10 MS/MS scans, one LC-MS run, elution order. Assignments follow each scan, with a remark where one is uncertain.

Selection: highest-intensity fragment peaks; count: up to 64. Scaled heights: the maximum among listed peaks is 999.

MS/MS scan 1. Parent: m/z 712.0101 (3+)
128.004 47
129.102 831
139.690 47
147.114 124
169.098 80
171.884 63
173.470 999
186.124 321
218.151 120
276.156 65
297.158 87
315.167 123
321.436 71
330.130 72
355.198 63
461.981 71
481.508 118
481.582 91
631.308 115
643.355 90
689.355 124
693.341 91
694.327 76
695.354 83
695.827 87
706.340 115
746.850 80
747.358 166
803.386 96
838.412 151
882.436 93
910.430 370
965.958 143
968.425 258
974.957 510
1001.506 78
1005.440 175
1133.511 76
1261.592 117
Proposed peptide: unassigned

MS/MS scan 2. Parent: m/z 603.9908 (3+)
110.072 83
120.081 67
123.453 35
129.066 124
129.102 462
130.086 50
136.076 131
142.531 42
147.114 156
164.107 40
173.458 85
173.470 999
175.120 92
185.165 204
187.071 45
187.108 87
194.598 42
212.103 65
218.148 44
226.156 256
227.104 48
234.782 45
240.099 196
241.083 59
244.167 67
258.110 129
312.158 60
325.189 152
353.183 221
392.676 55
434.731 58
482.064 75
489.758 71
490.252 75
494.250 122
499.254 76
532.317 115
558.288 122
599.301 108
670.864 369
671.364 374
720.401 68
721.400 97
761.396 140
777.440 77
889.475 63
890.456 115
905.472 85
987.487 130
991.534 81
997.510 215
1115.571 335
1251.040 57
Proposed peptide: EQIVPKPEEEVAQK(+58.01)K (70%); anything else (30%)
Ions assigned:
147.114	y1
532.317	y4
889.475	y7
1115.571	y9
558.288	y9 2+
670.864	y11 2+
720.401	y12 2+
258.110	b2
129.102	y1-H2O
130.086	y1-NH3
240.099	b2-H2O
241.083	b2-NH3
353.183	b3-H2O
671.364	y11 2+ 13C

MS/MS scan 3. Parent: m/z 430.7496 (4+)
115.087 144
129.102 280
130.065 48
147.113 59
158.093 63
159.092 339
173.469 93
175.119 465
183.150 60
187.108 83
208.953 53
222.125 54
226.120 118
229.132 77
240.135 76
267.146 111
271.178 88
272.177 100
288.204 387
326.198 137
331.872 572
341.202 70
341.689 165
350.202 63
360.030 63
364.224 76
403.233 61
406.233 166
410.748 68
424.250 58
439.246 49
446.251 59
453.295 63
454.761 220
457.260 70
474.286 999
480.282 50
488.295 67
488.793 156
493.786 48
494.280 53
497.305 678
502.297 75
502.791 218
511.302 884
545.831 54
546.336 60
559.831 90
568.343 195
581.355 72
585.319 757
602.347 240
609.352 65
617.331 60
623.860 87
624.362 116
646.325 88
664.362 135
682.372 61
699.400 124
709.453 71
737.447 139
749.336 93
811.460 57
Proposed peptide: (+27.99)-KQKQNRPIPQWIR (50%); KQK(+27.99)QNRPIPQWIR (10%); anything else (40%)
The doubt is over which residue is modified.
Ions assigned, taking the likeliest candidate:
175.119	y1
288.204	y2
474.286	y3
602.347	y4
699.400	y5
350.202	y5 2+
811.460	b6
406.233	b6 2+
454.761	b7 2+
511.302	b8 2+
341.202	b8 3+
559.831	b9 2+
623.860	b10 2+
158.093	y1-NH3
271.178	y2-NH3
457.260	y3-NH3
229.132	y3-NH3 2+
585.319	y4-NH3
682.372	y5-NH3
341.689	y5-NH3 2+
267.146	b2-H2O
446.251	b7-NH3 2+
502.297	b8-H2O 2+
502.791	b8-NH3 2+
129.102	a1
226.120	int(PQ)
159.092	imm W
624.362	b10 2+ 13C

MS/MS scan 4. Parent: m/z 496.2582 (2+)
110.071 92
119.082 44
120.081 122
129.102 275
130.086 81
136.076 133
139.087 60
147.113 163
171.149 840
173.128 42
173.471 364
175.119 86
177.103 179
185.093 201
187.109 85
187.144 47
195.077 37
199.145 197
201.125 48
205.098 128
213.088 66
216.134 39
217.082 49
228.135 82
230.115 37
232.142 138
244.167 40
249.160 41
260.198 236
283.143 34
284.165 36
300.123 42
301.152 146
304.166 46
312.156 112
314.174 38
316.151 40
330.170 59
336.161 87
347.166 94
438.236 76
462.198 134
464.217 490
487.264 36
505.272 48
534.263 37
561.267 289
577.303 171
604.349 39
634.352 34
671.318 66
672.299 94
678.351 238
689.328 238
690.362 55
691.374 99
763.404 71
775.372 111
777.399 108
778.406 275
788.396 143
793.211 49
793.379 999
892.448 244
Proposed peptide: VVDTLYD(-18.01)GK (90%)
Elemental formula: C45H70N10O15
Mass error: -0.4 ppm
Organism: Homo sapiens
Order taken from the database: none
Ions assigned:
147.113	y1
301.152	y3
464.217	y4
577.303	y5
678.351	y6
793.379	y7
892.448	y8
199.145	b2
314.174	b3
691.374	b6
788.396	b7
129.102	y1-H2O
130.086	y1-NH3
187.109	y2-NH3
283.143	y3-H2O
775.372	y7-H2O
171.149	a2
487.264	prec-H2O 2+
217.082	int(DT)
312.156	int(DTL-H2O)
316.151	int(VDT)
330.170	int(DTL)
136.076	imm Y

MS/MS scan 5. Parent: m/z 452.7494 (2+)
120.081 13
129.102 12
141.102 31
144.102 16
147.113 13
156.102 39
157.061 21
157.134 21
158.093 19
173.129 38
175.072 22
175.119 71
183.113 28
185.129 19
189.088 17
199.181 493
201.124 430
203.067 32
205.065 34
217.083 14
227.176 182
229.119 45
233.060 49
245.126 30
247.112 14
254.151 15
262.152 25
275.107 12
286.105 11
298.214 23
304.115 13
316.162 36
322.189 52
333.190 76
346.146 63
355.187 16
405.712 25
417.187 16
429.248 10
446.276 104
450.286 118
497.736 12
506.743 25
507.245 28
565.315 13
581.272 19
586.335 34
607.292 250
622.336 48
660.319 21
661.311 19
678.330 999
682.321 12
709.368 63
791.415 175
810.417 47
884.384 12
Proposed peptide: LLAC(+58.01)IASR (99%)
Elemental formula: C38H69N11O12S
Mass error: -0.6 ppm
Organism: Homo sapiens
Order taken from the database: none
Ions assigned:
175.119	y1
262.152	y2
333.190	y3
446.276	y4
607.292	y5
678.330	y6
791.415	y7
227.176	b2
298.214	b3
158.093	y1-NH3
245.126	y2-NH3
316.162	y3-NH3
429.248	y4-NH3
660.319	y6-H2O
199.181	a2
157.134	int(LA-CO)
185.129	int(LA)
205.065	int(AC(+58.01)-CO)
233.060	int(AC(+58.01))
247.112	int(C(+58.01)I-CO)
275.107	int(C(+58.01)I)
346.146	int(LAC(+58.01))

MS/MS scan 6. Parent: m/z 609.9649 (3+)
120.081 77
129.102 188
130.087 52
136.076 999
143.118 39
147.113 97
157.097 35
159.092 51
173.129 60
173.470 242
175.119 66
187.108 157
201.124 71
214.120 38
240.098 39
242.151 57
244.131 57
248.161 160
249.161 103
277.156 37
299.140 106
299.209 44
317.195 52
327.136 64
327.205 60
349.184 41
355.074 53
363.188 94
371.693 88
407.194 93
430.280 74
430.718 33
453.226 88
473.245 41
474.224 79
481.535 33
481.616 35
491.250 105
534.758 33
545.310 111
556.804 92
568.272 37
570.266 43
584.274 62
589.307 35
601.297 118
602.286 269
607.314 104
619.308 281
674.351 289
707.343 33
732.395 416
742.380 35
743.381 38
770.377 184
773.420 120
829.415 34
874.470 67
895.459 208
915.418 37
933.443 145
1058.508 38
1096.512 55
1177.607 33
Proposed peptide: YGK(+58.01)SLYYYIQQDTK (70%); anything else (30%)
Ions assigned:
147.113	y1
248.161	y2
363.188	y3
491.250	y4
619.308	y5
732.395	y6
895.459	y7
1058.508	y8
407.194	b3
607.314	b5
770.377	b6
933.443	b7
1096.512	b8
129.102	y1-H2O
130.087	y1-NH3
473.245	y4-H2O
474.224	y4-NH3
601.297	y5-H2O
602.286	y5-NH3
589.307	b5-H2O
915.418	b7-H2O
742.380	a6
173.129	int(SL-CO)
201.124	int(SL)
242.151	int(IQ)
244.131	int(GK(+58.01))
249.161	int(LY-CO)
277.156	int(LY)
299.140	int(YY-CO)
327.136	int(YY)
136.076	imm Y

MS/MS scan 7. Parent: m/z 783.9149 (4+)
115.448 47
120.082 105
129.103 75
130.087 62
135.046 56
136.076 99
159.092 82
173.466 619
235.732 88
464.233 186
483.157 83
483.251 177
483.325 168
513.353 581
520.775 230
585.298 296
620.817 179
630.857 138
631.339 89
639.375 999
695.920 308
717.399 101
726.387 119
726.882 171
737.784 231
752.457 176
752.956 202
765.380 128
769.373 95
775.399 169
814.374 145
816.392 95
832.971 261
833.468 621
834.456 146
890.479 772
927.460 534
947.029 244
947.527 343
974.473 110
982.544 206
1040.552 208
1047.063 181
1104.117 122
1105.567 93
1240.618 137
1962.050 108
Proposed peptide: KD(-18.01)GNASGTTLLEALDC(+58.01)ILPPTRPTDKPLR (15%); KDGNASGTT(-18.01)LLEALDC(+58.01)ILPPTRPTDKPLR (10%); KDGNASGT(-18.01)TLLEALDC(+58.01)ILPPTRPTDKPLR (10%); KDGNAS(-18.01)GTTLLEALDC(+58.01)ILPPTRPTDKPLR (5%); anything else (60%)
The doubt is over which residue is modified.
Ions assigned, taking the likeliest candidate:
513.353	y4
639.375	y11 2+
695.920	y12 2+
752.457	y13 2+
832.971	y14 2+
890.479	y15 2+
947.029	y16 2+
982.544	y17 2+
1047.063	y18 2+
814.374	b9
927.460	b10
464.233	b10 2+
1040.552	b11
520.775	b11 2+
585.298	b12 2+
1240.618	b13
620.817	b13 2+
630.857	y11-NH3 2+
752.956	y13 2+ 13C
947.527	y16 2+ 13C

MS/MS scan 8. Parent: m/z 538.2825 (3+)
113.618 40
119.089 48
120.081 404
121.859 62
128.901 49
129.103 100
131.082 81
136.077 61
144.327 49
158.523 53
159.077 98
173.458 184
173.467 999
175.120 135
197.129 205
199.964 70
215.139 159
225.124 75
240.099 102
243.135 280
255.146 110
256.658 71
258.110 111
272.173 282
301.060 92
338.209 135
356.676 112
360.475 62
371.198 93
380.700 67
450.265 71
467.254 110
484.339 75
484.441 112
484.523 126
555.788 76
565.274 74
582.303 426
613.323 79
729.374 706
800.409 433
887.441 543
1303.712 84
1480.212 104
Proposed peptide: ELLEQISAFD(-18.01)NVPR (85%); anything else (15%)
Elemental formula: C72H113N19O23
Mass error: -0.0 ppm
Organism: Homo sapiens
Order taken from the database: E1-L2, L3-Q5, D10-V12
Ions assigned:
175.120	y1
272.173	y2
582.303	y5
729.374	y6
800.409	y7
887.441	y8
243.135	b2
613.323	b5
255.146	y2-NH3
565.274	y5-NH3
356.676	y6-NH3 2+
555.788	y10-H2O 2+
225.124	b2-H2O
338.209	b3-H2O
467.254	b4-H2O
215.139	a2
131.082	int(SA-CO)
159.077	int(SA)
197.129	int(VP)
240.099	int(EQ-H2O)
258.110	int(EQ)
371.198	int(LEQ)
120.081	imm F

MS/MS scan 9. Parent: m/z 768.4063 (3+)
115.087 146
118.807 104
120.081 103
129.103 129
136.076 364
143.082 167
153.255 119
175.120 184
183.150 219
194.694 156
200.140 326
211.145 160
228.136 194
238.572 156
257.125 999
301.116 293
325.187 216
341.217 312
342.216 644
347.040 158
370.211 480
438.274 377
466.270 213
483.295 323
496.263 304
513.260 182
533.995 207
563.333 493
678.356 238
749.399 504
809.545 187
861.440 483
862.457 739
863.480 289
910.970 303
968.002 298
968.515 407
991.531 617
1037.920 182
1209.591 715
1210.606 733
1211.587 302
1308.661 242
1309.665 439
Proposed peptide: AANILVGENLVC(+58.01)K(+58.01)IADFGLAR (75%); anything else (25%)
Ions assigned:
175.120	y1
563.333	y5
678.356	y6
749.399	y7
1209.591	y10
1308.661	y11
861.440	y15 2+
910.970	y16 2+
143.082	b2
257.125	b3
370.211	b4
483.295	b5
342.216	y3-NH3
466.270	b5-NH3
115.087	a2
200.140	int(NI-CO)
228.136	int(NI)
301.116	int(GEN)
341.217	int(NIL)
120.081	imm F

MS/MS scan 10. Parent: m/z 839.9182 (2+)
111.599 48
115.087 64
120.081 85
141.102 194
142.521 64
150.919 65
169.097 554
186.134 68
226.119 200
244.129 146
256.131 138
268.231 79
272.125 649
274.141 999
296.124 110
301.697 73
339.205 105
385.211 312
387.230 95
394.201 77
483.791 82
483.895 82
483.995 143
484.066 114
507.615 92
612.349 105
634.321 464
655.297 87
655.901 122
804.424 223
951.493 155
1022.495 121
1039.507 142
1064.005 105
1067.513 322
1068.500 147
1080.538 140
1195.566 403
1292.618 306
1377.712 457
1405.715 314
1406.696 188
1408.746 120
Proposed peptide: unassigned

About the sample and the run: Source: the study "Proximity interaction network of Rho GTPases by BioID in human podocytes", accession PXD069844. Sample species: Homo sapiens. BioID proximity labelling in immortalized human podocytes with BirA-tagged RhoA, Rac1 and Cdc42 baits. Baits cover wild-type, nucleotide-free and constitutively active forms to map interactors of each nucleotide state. Sample conditions: material: immortalized podocytes, streptavidin pulldown; treatment: BioID bait Rac1; genotype: wild type. Digestion of the proteins employed trypsin. MS/MS acquired on Orbitrap Fusion.